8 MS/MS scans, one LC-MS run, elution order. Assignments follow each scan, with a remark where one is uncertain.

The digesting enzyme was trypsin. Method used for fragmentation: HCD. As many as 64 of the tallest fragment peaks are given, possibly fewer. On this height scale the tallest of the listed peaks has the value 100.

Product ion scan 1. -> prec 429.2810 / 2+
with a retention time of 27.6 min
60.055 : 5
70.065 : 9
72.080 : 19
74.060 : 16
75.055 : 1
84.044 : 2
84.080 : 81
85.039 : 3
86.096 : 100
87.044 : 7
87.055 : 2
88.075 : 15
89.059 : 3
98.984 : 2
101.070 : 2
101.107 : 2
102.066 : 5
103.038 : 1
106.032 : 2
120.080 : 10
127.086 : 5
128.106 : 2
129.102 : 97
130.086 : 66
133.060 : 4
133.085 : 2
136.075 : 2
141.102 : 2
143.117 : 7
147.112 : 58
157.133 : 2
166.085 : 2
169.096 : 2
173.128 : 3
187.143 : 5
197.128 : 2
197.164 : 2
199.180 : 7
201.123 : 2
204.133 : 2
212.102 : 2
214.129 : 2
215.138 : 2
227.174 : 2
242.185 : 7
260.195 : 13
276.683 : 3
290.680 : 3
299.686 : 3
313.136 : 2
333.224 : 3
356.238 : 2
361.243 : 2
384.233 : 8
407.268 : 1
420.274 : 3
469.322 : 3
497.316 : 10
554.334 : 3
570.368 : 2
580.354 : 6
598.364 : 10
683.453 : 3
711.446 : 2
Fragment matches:
mz,ion
147.112,y1
260.195,y2
361.243,y3
214.129,b1
384.233,b3
497.316,b4
598.364,b5
299.686,b5²⁺
711.446,b6
129.102,y1-H2O
130.086,y1-NH3
242.185,y2-H2O
580.354,b5-H2O
290.680,b5-H2O²⁺
356.238,a3
469.322,a4
570.368,a5
683.453,a6
420.274,precursor-H2O²⁺
187.143,internal-LT-CO
197.128,internal-LT-H2O
199.180,internal-IL-CO
215.138,internal-LT
227.174,internal-IL
74.060,imm T
84.080,imm K-NH3
86.096,imm L/I
101.107,imm K
Proposed peptide: [Carbamidomethyl]-RGILTLK (0.55)

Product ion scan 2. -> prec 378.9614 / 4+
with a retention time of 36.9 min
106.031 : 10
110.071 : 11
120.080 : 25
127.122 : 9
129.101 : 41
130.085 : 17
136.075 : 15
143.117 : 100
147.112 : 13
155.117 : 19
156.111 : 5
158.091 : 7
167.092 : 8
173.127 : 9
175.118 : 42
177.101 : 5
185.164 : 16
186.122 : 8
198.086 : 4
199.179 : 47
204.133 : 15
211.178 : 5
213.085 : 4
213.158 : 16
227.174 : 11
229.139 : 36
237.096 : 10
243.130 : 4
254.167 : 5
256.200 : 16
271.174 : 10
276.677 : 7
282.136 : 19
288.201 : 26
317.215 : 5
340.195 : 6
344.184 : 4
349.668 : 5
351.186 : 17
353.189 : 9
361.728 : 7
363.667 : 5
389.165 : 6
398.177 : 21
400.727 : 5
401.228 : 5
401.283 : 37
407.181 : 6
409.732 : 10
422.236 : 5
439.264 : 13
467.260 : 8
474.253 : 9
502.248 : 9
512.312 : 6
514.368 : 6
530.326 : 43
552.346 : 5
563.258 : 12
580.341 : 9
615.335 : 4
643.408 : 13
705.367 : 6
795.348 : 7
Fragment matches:
mz,ion
175.118,y1
288.201,y2
401.283,y3
514.368,y4
351.186,b2
282.136,b4²⁺
363.667,b5²⁺
407.181,b6²⁺
158.091,y1-NH3
271.174,y2-NH3
167.092,b2-H2O²⁺
795.348,b6-H2O
398.177,b6-H2O²⁺
110.071,imm H
136.075,imm Y
Proposed peptide: [Carbamidomethyl]-RHPDYSVSLLLR (0.60); or RH[Carbamidomethyl]PDYSVSLLLR (0.10)

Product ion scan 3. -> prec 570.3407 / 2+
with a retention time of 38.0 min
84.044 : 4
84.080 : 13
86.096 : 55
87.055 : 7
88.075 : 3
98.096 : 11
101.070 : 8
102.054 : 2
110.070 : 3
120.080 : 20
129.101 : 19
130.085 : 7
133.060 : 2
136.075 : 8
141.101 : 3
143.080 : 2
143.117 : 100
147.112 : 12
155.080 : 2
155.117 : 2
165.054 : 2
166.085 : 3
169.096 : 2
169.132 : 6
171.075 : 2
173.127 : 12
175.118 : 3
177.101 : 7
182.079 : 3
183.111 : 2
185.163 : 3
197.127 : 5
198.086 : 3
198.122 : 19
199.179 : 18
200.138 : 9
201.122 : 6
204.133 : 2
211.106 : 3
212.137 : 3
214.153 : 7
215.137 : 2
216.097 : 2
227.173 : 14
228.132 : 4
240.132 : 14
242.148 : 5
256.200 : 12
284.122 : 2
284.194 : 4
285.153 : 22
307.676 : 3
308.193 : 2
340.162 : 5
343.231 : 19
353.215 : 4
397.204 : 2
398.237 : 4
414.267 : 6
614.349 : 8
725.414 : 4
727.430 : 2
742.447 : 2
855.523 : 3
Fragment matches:
mz,ion
147.112,y1
343.231,y3
414.267,y4
742.447,y7
855.523,y8
285.153,b2
398.237,b3
129.101,y1-H2O
130.085,y1-NH3
725.414,y7-NH3
143.117,a1
141.101,internal-AP-CO
169.096,internal-AP
169.132,internal-PV-CO
173.127,internal-SL-CO
183.111,internal-SL-H2O
197.127,internal-PV
198.086,internal-QS-H2O
200.138,internal-NI-CO
201.122,internal-SL
214.153,internal-IQ-CO
216.097,internal-QS
228.132,internal-NI
242.148,internal-IQ
84.044,imm Q-NH3
84.080,imm K-NH3
86.096,imm L/I
87.055,imm N
101.070,imm Q
Proposed peptide: [Carbamidomethyl]-LNIQSLAPVK (0.65)

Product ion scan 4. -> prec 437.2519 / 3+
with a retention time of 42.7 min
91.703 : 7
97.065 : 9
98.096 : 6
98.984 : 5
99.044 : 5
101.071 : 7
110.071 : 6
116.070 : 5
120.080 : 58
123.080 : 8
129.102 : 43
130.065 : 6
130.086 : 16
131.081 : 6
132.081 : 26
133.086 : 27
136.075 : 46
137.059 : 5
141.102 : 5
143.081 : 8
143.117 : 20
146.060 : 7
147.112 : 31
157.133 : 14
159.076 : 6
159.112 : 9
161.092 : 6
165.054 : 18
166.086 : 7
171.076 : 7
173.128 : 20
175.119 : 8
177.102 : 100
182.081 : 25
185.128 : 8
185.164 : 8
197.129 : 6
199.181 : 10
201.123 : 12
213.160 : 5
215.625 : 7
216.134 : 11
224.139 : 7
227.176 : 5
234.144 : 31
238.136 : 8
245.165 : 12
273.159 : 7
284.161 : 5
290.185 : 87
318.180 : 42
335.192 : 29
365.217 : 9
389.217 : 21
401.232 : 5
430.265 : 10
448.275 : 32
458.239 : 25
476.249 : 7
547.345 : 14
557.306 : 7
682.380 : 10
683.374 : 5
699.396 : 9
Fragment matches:
mz,ion
147.112,y1
234.144,y2
335.192,y3
448.275,y4
547.345,y5
318.180,b2
389.217,b3
476.249,b4
129.102,y1-H2O
130.086,y1-NH3
216.134,y2-H2O
430.265,y4-H2O
458.239,b4-H2O
557.306,b5-H2O
177.102,a1
290.185,a2
131.081,internal-AS-CO
157.133,internal-LA-CO
159.076,internal-AS
173.128,internal-TV-CO
185.128,internal-LA
185.164,internal-VL-CO
201.123,internal-TV
213.160,internal-VL
120.080,imm F
Proposed peptide: [Carbamidomethyl]-FLASVSTVLTSK (0.35); or [Carbamidomethyl]-FIASVSTVLTSK (0.35)

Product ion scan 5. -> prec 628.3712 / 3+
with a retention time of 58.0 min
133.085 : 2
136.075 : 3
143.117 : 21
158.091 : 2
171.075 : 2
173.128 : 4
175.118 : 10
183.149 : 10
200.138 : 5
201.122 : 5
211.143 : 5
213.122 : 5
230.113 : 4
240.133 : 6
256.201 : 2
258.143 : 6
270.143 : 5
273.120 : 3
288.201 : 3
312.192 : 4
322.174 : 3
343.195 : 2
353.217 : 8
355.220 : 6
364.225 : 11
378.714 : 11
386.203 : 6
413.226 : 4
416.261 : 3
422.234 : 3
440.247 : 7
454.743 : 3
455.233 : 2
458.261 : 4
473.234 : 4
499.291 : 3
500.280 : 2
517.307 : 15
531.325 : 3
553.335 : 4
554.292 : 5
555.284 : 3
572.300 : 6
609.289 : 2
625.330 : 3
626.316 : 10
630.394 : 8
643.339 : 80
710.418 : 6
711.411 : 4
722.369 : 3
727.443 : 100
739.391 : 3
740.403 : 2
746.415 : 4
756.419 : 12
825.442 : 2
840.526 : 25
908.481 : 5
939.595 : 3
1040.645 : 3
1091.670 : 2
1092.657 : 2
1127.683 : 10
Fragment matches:
mz,ion
175.118,y1
288.201,y2
416.261,y3
517.307,y4
630.394,y5
727.443,y6
364.225,y6²⁺
840.526,y7
939.595,y8
1040.645,y9
1127.683,y10
258.143,b2
458.261,b4
572.300,b5
643.339,b6
756.419,b7
158.091,y1-NH3
499.291,y4-H2O
500.280,y4-NH3
710.418,y6-NH3
355.220,y6-H2O²⁺
240.133,b2-H2O
353.217,b3-H2O
440.247,b4-H2O
554.292,b5-H2O
555.284,b5-NH3
625.330,b6-H2O
626.316,b6-NH3
739.391,b7-NH3
825.442,b8-H2O
143.117,a1
173.128,internal-SL-CO
183.149,internal-LP-CO
201.122,internal-SL
211.143,internal-LP
230.113,internal-TQ
273.120,internal-SNA
312.192,internal-PLT
343.195,internal-LTQ
386.203,internal-LSNA
553.335,internal-PLTQL
Proposed peptide: [Carbamidomethyl]-LSLSNAISTVLPLTQLR (0.70)

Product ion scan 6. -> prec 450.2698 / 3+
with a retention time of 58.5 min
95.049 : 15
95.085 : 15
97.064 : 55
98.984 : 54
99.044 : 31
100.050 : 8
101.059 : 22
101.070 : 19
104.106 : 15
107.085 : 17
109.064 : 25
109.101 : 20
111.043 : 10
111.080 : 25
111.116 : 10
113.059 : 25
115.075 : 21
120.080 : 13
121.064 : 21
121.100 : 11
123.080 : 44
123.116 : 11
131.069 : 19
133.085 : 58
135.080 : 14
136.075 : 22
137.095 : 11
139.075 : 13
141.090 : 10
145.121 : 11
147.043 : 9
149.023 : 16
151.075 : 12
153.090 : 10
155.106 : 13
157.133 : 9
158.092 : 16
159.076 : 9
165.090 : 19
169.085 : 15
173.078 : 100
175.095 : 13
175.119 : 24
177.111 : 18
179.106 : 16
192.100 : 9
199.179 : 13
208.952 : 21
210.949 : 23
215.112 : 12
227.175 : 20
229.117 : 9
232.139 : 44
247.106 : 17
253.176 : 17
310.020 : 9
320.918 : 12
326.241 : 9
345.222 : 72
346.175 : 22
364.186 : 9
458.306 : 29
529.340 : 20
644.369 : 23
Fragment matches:
mz,ion
175.119,y1
232.139,y2
345.222,y3
458.306,y4
529.340,y5
644.369,y6
364.186,b3
158.092,y1-NH3
215.112,y2-NH3
247.106,b2-H2O
346.175,b3-H2O
326.241,internal-VLL
136.075,imm Y
Proposed peptide: YTVLLLDALLGR isolated at M+2 (0.90)
Bond coverage: 7 of 11

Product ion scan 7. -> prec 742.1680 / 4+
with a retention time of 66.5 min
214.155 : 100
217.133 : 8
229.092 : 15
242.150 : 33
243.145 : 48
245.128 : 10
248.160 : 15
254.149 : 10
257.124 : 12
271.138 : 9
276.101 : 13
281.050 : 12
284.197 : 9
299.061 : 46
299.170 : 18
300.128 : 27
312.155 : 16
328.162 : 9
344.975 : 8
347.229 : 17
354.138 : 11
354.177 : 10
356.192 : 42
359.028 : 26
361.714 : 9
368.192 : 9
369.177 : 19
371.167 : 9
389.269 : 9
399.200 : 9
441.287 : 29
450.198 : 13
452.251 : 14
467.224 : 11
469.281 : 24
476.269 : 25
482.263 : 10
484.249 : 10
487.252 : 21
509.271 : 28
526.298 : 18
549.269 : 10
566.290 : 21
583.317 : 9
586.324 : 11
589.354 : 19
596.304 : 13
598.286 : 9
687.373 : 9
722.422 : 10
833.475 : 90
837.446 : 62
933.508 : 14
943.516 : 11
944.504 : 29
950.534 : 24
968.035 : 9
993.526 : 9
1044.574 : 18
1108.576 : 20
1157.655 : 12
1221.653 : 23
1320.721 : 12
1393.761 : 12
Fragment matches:
mz,ion
248.160,y2
347.229,y3
476.269,y4
589.354,y5
833.475,y7
1108.576,y9
1221.653,y10
1320.721,y11
242.150,b2
299.170,b3
356.192,b4
469.281,b5
526.298,b6
722.422,b8
837.446,b9
950.534,b10
943.516,y8-H2O
944.504,y8-NH3
1044.574,y9-CH4SO
1157.655,y10-CH4SO
214.155,a2
217.133,internal-PF-CO
229.092,internal-NN
245.128,internal-PF
254.149,internal-GPV
257.124,internal-NAA
276.101,internal-M[Oxidation]Q
284.197,internal-ALV
300.128,internal-NNA
312.155,internal-PVD
328.162,internal-VNN
369.177,internal-GPVD
371.167,internal-NNAA
399.200,internal-VNNA
487.252,internal-PFLE
586.324,internal-PFLEV
687.373,internal-PFLEVT
Proposed peptide: [Carbamidomethyl]-ALGGIGPVDLLVNNAALVIM[Oxidation]QPFLEVTK (0.75)

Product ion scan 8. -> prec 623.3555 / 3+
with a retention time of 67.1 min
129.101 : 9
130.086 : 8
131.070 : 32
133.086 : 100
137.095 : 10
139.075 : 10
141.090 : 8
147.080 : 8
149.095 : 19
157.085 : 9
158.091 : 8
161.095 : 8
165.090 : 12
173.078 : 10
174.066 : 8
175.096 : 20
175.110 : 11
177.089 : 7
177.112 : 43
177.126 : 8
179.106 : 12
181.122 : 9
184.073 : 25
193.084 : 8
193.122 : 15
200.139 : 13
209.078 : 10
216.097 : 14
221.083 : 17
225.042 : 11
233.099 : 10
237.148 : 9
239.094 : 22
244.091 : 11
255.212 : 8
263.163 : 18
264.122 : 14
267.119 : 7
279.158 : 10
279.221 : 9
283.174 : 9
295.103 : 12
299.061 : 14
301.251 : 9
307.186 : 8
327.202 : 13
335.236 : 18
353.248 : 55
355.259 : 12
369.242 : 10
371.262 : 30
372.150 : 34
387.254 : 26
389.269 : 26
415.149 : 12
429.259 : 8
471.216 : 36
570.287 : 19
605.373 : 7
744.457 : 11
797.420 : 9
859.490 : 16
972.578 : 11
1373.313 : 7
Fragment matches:
mz,ion
744.457,y7
859.490,y8
972.578,y9
244.091,b2
372.150,b3
471.216,b4
570.287,b5
797.420,b7
129.101,y1-H2O
130.086,y1-NH3
216.097,a2
Proposed peptide: [Carbamidomethyl]-DAQVVQVVLDGLSNILK (0.75)